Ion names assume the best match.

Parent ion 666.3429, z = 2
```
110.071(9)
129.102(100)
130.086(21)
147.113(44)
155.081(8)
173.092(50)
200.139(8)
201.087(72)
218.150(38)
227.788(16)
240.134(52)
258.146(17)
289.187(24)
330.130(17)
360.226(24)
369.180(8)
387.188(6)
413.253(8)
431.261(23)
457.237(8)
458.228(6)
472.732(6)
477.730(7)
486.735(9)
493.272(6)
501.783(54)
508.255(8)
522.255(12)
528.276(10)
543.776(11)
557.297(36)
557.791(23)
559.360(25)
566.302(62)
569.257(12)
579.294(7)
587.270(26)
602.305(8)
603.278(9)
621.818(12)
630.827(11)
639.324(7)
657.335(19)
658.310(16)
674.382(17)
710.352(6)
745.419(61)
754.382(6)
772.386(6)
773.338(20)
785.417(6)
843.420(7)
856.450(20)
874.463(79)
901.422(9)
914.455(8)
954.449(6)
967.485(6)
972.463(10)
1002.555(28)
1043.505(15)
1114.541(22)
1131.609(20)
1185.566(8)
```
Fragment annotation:
147.11 → y_1 +K
218.15 → y_2 +A
289.19 → y_3 +A
360.23 → y_4 +A
431.26 → y_5 +A
559.36 → y_6 +K
674.38 → y_7 +D
745.42 → y_8 +A
874.46 → y_9 +E
1002.56 → y_10 +K
501.78 → y_10^2+
1131.61 → y_11 +E
566.30 → y_11^2+
630.83 → y_12^2+ +E
201.09 → b_2 +AE
330.13 → b_3 +E
458.23 → b_4 +K
587.27 → b_5 +E
658.31 → b_6 +A
773.34 → b_7 +D
901.42 → b_8 +K
972.46 → b_9 +A
486.74 → b_9^2+
1043.51 → b_10 +A
522.26 → b_10^2+
1114.54 → b_11 +A
1185.57 → b_12 +A
129.10 → y_1-18
130.09 → y_1-17
200.14 → y_2-18
856.45 → y_9-18
493.27 → y_10-17^2+
557.30 → y_11-18^2+
557.79 → y_11-17^2+
621.82 → y_12-18^2+
569.26 → b_5-18
954.45 → b_9-18
477.73 → b_9-18^2+
173.09 → a_2
657.34 → parent-18^2+
240.13 → EK-18 internal
258.15 → EK internal
369.18 → EEK-18 internal
387.19 → EEK internal
Possible identities: {"AEEKEADKAAAAK": "firm"}
Chemical formula: C55H94N16O22
Mass error: -1.2 ppm
Precursor neutral mass: 1330.671 Da

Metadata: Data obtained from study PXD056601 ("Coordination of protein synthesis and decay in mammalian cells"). The sample derives from Mus musculus. Proteins were proteolysed with trypsin. Peptides were fragmented with HCD and the spectra were recorded on Orbitrap Exploris 480.